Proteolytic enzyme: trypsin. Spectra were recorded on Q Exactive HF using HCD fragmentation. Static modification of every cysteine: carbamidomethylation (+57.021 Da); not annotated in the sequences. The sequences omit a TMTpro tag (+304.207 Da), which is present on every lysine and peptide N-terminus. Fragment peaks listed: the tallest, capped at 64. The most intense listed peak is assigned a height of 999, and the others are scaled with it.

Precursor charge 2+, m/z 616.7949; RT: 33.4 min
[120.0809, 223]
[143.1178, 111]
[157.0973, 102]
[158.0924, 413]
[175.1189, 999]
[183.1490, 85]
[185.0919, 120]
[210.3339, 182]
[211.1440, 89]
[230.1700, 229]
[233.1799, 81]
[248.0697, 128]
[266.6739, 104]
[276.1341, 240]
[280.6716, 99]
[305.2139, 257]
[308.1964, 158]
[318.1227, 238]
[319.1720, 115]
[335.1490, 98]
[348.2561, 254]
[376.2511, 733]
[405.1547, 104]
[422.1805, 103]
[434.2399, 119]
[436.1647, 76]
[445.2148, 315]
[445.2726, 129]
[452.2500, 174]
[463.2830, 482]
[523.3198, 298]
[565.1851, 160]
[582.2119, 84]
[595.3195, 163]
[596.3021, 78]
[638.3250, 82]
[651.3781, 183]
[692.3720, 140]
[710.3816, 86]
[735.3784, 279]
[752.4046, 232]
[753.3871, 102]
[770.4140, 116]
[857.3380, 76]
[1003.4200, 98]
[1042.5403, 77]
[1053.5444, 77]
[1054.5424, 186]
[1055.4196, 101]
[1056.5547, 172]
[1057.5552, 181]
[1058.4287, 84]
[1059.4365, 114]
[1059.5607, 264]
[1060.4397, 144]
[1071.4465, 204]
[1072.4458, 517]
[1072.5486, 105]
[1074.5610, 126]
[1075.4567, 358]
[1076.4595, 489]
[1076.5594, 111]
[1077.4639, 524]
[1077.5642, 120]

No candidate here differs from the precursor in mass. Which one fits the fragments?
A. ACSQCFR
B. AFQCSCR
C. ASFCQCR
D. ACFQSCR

Option B. For the b and y ions, the match counts are 3 for A, 8 for B, 5 for C and 5 for D.

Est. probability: 99%
What each peak is: {"imm(F)": 120.0809, "y1-NH3": 158.0924, "y1": 175.1189, "cleaved tag": 305.2139, "y2-NH3": 318.1227, "y2": 335.1490, "a1": 348.2561, "b1": 376.2511, "y3-NH3": 405.1547, "y3": 422.1805, "int FQC": 436.1647, "b2": 523.3198, "y4-NH3": 565.1851, "y4": 582.2119, "b3": 651.3781, "y6": 857.3380}